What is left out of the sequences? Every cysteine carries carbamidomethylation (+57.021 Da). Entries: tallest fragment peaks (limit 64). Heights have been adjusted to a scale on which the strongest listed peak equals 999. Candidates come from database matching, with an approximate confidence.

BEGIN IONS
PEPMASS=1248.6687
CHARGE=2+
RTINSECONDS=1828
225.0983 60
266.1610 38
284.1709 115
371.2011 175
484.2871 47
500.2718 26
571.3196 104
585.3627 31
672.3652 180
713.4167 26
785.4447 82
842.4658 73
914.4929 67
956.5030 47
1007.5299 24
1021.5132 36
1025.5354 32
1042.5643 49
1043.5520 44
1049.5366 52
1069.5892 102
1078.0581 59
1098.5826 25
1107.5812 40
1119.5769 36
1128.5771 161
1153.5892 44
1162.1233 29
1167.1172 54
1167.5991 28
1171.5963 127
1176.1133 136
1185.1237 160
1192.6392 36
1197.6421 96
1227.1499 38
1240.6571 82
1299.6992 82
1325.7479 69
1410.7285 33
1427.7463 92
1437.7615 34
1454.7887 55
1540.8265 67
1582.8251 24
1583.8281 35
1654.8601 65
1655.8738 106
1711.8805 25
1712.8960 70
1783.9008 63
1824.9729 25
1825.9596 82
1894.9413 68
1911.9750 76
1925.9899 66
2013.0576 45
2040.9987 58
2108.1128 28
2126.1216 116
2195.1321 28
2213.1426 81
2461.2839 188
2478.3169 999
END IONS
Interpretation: IKTLEQENLQKEQEITSLSHK
Assignment confidence: 0.98
Mods: none
Chemical formula: C107H182N30O38
Explained intensity: 56%
Backbone bonds with an ion: 16 of 20
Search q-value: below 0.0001
Source protein: Tropomyosin (SMACR_07536, A0A8S9A0W7)
Organism: Sordaria macrospora
Marked peaks: internal SH = 225.0983, y2-H2O = 266.1610, y2 = 284.1709, y3 = 371.2011, y4 = 484.2871, y5 = 571.3196, b5 = 585.3627, y6 = 672.3652, b6 = 713.4167, y7 = 785.4447, b7 = 842.4658, y8 = 914.4929, b8 = 956.5030, y9-NH3 = 1025.5354, y9 = 1042.5643, b9 = 1069.5892, b19-NH3²⁺ = 1098.5826, y19-NH3²⁺ = 1119.5769, y10-H2O = 1153.5892, b20-NH3²⁺ = 1167.1172, y10 = 1171.5963, b10 = 1197.6421, y11 = 1299.6992, b11 = 1325.7479, y12-NH3 = 1410.7285, y12 = 1427.7463, b12-NH3 = 1437.7615, b12 = 1454.7887, y13 = 1540.8265, b13 = 1582.8251, b13 13C = 1583.8281, y14 = 1654.8601, y14 13C = 1655.8738, b14 = 1711.8805, y15 = 1783.9008, b15 = 1824.9729, y16-NH3 = 1894.9413, y16 = 1911.9750, b16 = 1925.9899, b17 = 2013.0576, y17 = 2040.9987, b18-H2O = 2108.1128, b18 = 2126.1216, b19-H2O = 2195.1321, b19 = 2213.1426

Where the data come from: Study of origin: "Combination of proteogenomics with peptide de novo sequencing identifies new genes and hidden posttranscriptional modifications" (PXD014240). Sample: Sordaria macrospora. Sample details: strain: R19027 (wild type); genotype: wild type; genome: PRJNA391581; material: mycelium; time: 7 days; medium: BMM liquid medium; method: trypsin digestion, pH 8. The proteins were cleaved with trypsin.